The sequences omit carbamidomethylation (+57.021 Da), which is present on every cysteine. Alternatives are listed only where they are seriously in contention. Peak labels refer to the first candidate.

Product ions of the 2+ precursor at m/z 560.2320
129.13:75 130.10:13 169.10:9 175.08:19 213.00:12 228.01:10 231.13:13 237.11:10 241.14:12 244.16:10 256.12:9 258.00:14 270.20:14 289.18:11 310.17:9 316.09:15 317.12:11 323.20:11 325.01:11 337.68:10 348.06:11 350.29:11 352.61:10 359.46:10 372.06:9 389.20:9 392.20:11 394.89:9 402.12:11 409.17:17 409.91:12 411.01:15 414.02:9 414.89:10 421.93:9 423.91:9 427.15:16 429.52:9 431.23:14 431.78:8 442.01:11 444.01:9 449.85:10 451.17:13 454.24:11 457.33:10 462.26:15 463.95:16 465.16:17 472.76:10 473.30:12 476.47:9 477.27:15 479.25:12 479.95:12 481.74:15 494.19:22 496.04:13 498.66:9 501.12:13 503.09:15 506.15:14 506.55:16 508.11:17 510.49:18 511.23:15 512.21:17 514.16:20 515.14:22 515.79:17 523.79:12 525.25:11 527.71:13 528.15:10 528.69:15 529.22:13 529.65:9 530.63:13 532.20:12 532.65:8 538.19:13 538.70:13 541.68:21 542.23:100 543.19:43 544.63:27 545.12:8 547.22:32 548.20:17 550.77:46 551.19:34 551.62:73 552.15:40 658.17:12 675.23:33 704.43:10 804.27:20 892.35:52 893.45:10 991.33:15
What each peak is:
169.10: b2-H2O+
175.08: y1+
289.18: y2+
316.09: b3+
427.15: b4-H2O+
547.22: y4+
551.62: p-H2O++
552.15: p-NH3++
675.23: y5+
804.27: y6+
Best match: EGEEQEENR
Conf.: 0.90
Lower-ranked matches: n/a
Theoretical neutral mass: 1118.4476 Da | Precursor mass error: +1.6 ppm | Explained intensity: 16% | From protein: DNA (cytosine-5)-methyltransferase 3A (Dnmt3a, O88508) | Organism: Mus musculus | Precursor neutral mass: 1118.449 Da | Stretches of unproven order: E1-E3

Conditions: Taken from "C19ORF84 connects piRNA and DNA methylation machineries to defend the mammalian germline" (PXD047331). The sample was prepared from Mus musculus. The protease here was trypsin. Spectra were acquired by HCD fragmentation; the instrument was Orbitrap Fusion Lumos. Low-resolution MS/MS; allow 0.5 m/z on fragment masses.